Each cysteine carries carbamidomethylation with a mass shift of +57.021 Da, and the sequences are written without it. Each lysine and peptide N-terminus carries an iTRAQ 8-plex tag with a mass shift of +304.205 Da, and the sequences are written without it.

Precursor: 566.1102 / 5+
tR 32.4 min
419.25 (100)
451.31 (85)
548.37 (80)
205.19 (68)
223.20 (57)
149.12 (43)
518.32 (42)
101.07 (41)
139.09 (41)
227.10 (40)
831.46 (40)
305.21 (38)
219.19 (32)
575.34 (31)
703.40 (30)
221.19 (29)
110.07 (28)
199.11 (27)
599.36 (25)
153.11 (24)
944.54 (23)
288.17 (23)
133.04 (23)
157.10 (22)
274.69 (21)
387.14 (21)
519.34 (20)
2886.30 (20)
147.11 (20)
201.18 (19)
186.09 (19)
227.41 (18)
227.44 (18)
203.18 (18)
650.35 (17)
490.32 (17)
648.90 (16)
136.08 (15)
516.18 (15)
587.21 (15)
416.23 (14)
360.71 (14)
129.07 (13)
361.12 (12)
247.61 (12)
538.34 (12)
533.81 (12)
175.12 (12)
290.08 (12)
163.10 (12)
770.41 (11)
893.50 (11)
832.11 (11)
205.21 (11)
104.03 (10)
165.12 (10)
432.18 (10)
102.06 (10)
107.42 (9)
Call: NVGQQLPECEAVCGKPK
Estimated confidence: near certain
Chemical formula: C100[13C]21H204N33[15N]3O36S2; Calculated mass: 2825.5296 Da; Explained intensity: 46%; Bond coverage: 11 of 16; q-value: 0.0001; Neutral mass: 2825.515 Da; Stretches of unproven order: P7-A11, G14-K15
Peak annotations:
m/z 101.07: Q immonium
m/z 102.06: E immonium
m/z 133.04: C(cam) immonium
m/z 274.69: y2++
m/z 305.21: cleaved tag
m/z 361.12: internal-CEA
m/z 419.25: b1
m/z 451.31: y1
m/z 490.32: a2
m/z 518.32: b2
m/z 519.34: y4++
m/z 548.37: y2
m/z 575.34: b3
m/z 587.21: internal-PECEA
m/z 599.36: y5++
m/z 648.90: y6++
m/z 650.35: internal-CGK
m/z 703.40: b4
m/z 770.41: y15+++
m/z 831.46: b5
m/z 944.54: b6

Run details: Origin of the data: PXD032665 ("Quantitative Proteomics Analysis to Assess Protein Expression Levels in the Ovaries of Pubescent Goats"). Species of origin: Capra hircus. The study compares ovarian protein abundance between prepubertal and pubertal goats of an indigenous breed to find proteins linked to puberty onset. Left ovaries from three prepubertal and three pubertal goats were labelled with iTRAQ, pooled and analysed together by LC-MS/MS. The proteins were cleaved with trypsin. Run on Q Exactive HF.